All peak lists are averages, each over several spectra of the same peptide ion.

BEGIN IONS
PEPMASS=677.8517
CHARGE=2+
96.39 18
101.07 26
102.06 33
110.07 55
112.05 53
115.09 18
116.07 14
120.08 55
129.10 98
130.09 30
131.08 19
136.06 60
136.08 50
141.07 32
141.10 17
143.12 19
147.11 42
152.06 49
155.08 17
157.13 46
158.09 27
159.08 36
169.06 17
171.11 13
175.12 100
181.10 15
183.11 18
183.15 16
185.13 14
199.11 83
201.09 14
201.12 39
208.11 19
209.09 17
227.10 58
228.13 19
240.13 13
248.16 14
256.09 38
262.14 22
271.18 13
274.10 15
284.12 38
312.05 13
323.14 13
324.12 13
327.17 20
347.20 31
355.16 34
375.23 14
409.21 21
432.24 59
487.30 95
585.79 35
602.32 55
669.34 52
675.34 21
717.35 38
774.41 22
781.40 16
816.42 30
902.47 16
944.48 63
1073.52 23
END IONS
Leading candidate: AIPEGAVDN[Deamidated]AQLR 0.99
Chemical formula: C57H95N17O21; Bond coverage: 8 of 12
Peak annotations: 101.07 [imm. Q], 102.06 [imm. E], 157.13 [a2], 158.09 [y1-NH3], 175.12 [y1], 185.13 [b2], 228.13 [int GAV], 271.18 [y2-NH3], 284.12 [int PEG], 355.16 [int PEGA], 487.30 [y4], 585.79 [y11^2], 602.32 [y5], 669.34 [p-NH3^2], 717.35 [y6], 816.42 [y7], 944.48 [y9], 1073.52 [y10]

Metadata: Organism of origin: Escherichia coli. The data were collected using HCD fragmentation.